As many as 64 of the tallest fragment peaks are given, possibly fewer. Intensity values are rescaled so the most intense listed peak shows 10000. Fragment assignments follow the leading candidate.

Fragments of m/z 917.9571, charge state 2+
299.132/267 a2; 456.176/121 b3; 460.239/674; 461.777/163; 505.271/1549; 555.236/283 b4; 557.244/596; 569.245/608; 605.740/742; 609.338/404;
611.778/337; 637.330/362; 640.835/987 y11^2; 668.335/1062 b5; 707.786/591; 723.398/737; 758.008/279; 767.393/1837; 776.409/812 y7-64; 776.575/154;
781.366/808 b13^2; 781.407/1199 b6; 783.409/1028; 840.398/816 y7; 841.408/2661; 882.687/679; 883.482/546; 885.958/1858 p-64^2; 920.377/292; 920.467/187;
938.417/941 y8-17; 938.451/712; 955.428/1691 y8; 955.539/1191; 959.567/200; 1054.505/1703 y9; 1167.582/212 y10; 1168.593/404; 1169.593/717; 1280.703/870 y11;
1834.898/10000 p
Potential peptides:
1. YYEVILVDPM(+15.99)HNAVR (prob. 99%)
Calculated monoisotopic mass: 1833.9084 Da
Precursor mass error: -4.7 ppm
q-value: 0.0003
Measured neutral mass: 1833.900 Da
Residues whose order the peaks leave open: Y1-E3, P9-A13, V14-R15

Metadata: The enzyme used for digestion was trypsin.